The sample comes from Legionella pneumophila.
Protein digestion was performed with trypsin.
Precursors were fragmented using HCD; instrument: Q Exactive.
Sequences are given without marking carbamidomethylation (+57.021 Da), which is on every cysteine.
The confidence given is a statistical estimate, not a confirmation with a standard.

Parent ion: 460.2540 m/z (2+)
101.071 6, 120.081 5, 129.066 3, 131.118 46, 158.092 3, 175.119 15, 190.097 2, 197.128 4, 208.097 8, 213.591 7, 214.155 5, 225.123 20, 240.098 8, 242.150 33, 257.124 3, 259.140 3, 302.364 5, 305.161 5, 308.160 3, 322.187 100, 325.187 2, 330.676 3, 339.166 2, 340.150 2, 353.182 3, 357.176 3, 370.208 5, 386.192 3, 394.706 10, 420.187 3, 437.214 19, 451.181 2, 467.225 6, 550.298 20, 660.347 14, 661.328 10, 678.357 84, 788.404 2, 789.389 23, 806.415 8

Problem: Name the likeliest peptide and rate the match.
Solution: LQQIDFR (prob. 0.99)

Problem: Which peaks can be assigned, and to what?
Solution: {"Imm-Q": 101.071, "Imm-F": 120.081, "y1-NH3": 158.092, "y1": 175.119, "a2": 214.155, "b2-NH3": 225.123, "b2": 242.150, "internal QQ": 257.124, "y2-NH3": 305.161, "y2": 322.187, "y5-H2O 2+": 330.676, "b3-NH3": 353.182, "internal QID": 357.176, "b3": 370.208, "y6-H2O 2+": 394.706, "y3-NH3": 420.187, "y3": 437.214, "y4": 550.298, "y5-H2O": 660.347, "y5-NH3": 661.328, "y5": 678.357, "y6-H2O": 788.404, "y6-NH3": 789.389, "y6": 806.415}

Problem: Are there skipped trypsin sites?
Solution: It has none.